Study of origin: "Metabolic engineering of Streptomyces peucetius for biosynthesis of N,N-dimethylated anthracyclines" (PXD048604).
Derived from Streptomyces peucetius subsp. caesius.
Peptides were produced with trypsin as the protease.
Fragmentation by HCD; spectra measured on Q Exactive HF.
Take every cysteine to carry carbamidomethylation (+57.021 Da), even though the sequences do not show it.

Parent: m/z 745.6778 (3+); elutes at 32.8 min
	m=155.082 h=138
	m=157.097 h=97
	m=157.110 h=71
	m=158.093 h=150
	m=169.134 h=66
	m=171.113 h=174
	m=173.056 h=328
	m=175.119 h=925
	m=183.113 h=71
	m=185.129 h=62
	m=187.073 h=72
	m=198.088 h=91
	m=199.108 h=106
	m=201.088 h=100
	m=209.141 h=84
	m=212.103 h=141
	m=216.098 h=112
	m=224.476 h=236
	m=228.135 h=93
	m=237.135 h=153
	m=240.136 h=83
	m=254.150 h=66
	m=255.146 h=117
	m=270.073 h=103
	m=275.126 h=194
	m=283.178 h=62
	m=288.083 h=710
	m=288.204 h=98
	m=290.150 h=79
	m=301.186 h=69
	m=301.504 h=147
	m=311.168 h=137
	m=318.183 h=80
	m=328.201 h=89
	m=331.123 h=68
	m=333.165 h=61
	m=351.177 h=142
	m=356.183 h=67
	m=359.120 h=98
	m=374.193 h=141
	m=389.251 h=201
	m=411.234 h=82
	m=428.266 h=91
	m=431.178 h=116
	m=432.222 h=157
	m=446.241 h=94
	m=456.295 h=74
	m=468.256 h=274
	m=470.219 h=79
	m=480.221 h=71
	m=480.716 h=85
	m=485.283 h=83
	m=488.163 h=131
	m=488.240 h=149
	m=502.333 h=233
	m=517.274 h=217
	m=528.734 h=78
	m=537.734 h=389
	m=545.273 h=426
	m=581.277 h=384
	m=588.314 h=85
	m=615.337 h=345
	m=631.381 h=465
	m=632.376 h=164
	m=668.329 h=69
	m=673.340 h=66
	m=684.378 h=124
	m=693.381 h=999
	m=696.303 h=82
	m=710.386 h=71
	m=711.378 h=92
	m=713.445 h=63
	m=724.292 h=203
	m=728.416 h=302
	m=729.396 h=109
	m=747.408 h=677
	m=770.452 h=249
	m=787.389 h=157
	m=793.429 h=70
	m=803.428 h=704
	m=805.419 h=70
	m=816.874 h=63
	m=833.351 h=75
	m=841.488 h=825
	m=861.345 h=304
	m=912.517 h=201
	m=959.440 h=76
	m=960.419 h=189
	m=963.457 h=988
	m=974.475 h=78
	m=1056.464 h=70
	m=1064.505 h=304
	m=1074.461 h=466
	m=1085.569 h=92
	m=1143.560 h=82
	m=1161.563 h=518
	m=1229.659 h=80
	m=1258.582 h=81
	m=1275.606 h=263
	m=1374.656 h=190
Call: DGDAEVHHVNPTCGDEITLR
ID confidence: 0.99
Runners-up: nothing close
Elemental formula: C91H143N29O35S | Calculated monoisotopic mass: 2234.0022 Da | Intensity explained: 54% | Bond coverage: 16 of 19 | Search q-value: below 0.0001 | Protein: SUF system NifU family Fe-S cluster assembly protein (OGH68_08300, A0ABY6I3S3) | Position in protein: 25-44 | Organism: Streptomyces peucetius | Residues whose order the peaks leave open: D1-G2, V6-H7, G14-D15
Labelled peaks: y1 +R 175.119, y2 +L 288.204, y3 +T 389.251, y4 +I 502.333, y5 +E 631.381, y7 +GD 803.428, y8 +C 963.457, y9 +T 1064.505, y10 +P 1161.563, y10^2 581.277, y11 +N 1275.606, y12 +V 1374.656, y17^2 974.475, b2 +DG 173.056, b3 +D 288.083, b4 +A 359.120, b5 +E 488.163, b7 +VH 724.292, b8 +H 861.345, b8^2 431.178, b9 +V 960.419, b9^2 480.716, b10 +N 1074.461, b10^2 537.734, y1-H2O 157.110, y1-NH3 158.093, y11-NH3 1258.582, b3-H2O 270.073, b10-H2O^2 528.734, a4 331.123, a8 833.351, int(PT-CO) 171.113, int(DA) 187.073, int(PT) 199.108, int(AE) 201.088, int(VH-CO) 209.141, int(NP) 212.103, int(VH) 237.135, int(HH) 275.126, int(HVN) 351.177, int(VHH) 374.193, int(HHVN) 488.240